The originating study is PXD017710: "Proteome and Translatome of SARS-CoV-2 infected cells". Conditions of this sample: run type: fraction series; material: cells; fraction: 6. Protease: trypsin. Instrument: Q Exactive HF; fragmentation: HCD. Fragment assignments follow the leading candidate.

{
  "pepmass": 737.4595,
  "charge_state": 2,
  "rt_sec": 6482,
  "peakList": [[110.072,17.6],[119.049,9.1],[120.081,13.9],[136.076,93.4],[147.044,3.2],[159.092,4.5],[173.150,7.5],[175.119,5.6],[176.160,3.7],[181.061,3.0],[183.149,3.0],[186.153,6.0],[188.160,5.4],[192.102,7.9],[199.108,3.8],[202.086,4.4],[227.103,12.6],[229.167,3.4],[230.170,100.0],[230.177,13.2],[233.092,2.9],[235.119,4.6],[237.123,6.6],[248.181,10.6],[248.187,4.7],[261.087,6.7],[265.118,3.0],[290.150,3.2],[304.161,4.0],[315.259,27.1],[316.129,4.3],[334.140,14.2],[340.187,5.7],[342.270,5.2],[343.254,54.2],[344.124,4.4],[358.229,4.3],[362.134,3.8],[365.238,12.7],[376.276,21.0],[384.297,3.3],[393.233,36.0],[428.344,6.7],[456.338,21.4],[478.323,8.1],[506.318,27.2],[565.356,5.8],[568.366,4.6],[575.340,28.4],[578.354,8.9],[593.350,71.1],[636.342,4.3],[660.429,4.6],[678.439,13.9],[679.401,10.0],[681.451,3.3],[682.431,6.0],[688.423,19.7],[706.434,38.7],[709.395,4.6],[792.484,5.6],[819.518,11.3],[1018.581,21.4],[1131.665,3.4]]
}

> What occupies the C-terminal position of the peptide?
Lysine, symbol K.

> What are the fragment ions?
- 376.276: y1
- 578.354: y3
- 679.401: y4
- 792.484: y5
- 1018.581: y7
- 1131.665: y8
- 343.254: b1
- 456.338: b2
- 682.431: b4
- 315.259: a1
- 428.344: a2
- 340.187: IPE internal
- 230.170: tag ion

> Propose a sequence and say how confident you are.
- [TMT6plex]-IIPEITAMK[TMT6plex] [confident, 99%]

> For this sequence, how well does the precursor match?
The deviation from the calculated m/z of 737.4594 is +0.2 ppm.